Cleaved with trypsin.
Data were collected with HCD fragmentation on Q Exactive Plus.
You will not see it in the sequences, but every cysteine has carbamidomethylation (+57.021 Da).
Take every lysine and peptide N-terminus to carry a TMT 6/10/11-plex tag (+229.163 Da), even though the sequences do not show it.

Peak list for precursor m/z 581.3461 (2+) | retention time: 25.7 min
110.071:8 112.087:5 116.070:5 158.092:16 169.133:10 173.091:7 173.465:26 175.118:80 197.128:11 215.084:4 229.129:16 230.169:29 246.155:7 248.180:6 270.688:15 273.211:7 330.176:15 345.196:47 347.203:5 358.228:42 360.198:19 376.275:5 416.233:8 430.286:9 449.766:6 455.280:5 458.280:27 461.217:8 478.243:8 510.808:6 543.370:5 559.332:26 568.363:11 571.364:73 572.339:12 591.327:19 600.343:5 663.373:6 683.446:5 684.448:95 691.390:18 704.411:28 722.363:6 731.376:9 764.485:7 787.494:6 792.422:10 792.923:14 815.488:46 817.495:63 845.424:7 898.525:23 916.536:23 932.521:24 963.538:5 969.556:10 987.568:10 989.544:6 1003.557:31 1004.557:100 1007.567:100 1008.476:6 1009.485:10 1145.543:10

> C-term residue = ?
R = arginine.

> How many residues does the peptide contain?
A total of 8 residues.

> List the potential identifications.
DILLMTAR
Match confidence: almost certain
Other possibilities: none close

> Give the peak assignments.
112.087: Imm-R-NH3
158.092: y1-NH3
173.091: int TA
175.118: y1
229.129: y2-NH3
230.169: tag ion
246.155: y2
330.176: y3-NH3
345.196: b1
347.203: y3
430.286: a2
458.280: b2
461.217: y4-NH3
478.243: y4
543.370: a3
571.364: b3
572.339: precursor-H2O^2
591.327: y5
684.448: b4
704.411: y6
787.494: a5
815.488: b5
817.495: y7
898.525: b6-H2O
916.536: b6
969.556: b7-H2O
987.568: b7
Likely co-fragmented peptide: QPIPVLPTVHYNMGGIPTR, charge 4, m/z 580.58; its peaks: b2 455.280, b3 568.363, y6 600.343, b5 764.485, y8 845.424, y10 1145.543